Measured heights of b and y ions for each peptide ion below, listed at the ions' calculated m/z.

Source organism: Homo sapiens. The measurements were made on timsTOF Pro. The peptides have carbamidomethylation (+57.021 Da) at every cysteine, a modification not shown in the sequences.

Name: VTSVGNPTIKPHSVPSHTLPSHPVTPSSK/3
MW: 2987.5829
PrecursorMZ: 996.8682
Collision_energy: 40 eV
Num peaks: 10
558.288 80 b6+
709.394 49 b14++
715.398 31 y7+
852.457 60 y8+
947.992 33 y18++
977.031 16 b19++
996.518 60 y19++
997.568 100 b10+
1216.158 41 y23++
1286.188 56 b25++

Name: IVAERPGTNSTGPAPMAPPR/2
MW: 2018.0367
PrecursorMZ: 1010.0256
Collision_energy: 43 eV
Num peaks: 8
369.224 83 y3+
413.239 37 b4+
440.262 100 y4+
569.341 14 b5+
668.355 43 y6+
739.392 54 y7+
824.462 73 b8+
1195.589 14 y12+

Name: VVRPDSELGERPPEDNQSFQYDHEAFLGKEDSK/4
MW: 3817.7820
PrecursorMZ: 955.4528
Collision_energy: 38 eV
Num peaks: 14
234.145 100 y2+
349.172 65 y3+
567.325 26 b5+
630.815 62 y11++
663.331 28 y6+
769.860 28 y13++
776.415 12 y7+
781.402 26 b14++
783.400 24 b7+
838.916 66 b15++
923.483 11 y8+
1071.990 45 y18++
1077.016 57 b19++
1280.091 60 b22++

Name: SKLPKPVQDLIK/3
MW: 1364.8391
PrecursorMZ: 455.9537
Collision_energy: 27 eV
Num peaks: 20
216.134 71 b2+
277.687 83 b5++
329.218 100 b3+
373.281 37 y3+
406.747 90 y7++
470.795 73 y8++
488.308 84 y4+
497.290 97 b9++
519.321 63 y9++
553.832 87 b10++
554.366 71 b5+
575.863 76 y10++
616.366 69 y5+
651.419 47 b6+
715.435 64 y6+
750.487 17 b7+
812.488 49 y7+
940.583 66 y8+
993.573 14 b9+
1106.657 31 b10+

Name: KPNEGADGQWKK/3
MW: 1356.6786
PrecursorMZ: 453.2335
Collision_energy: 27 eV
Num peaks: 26
226.155 41 b2+
275.208 67 y2+
323.687 54 y5++
340.198 27 b3+
381.201 58 y6++
416.719 24 y7++
445.230 7 y8++
461.287 61 y3+
469.241 15 b4+
509.751 29 y9++
526.262 96 b5+
566.773 41 y10++
589.346 16 y4+
597.299 100 b6+
606.294 53 b11++
615.299 40 y11++
646.367 82 y5+
712.326 44 b7+
761.394 45 y6+
769.348 24 b8+
832.431 17 y7+
889.453 56 y8+
897.406 24 b9+
1018.495 24 y9+
1083.485 8 b10+
1132.538 6 y10+

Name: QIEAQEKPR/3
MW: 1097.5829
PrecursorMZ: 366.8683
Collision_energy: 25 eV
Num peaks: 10
272.172 100 y2+
329.188 25 y5++
364.706 10 y6++
400.267 37 y3+
429.227 34 y7++
442.230 10 b4+
529.309 89 y4+
657.368 46 y5+
728.405 28 y6+
857.448 12 y7+

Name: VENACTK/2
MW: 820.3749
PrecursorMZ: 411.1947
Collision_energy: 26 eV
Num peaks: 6
248.160 43 y2+
408.191 98 y3+
479.228 19 y4+
593.271 57 y5+
675.277 21 b6+
722.314 100 y6+

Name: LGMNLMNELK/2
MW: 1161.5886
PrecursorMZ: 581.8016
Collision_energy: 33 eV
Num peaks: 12
260.197 48 y2+
302.153 22 b3+
389.239 22 y3+
416.196 21 b4+
503.282 54 y4+
529.280 11 b5+
634.323 100 y5+
660.321 5 b6+
747.407 23 y6+
861.450 30 y7+
992.490 17 y8+
1049.512 12 y9+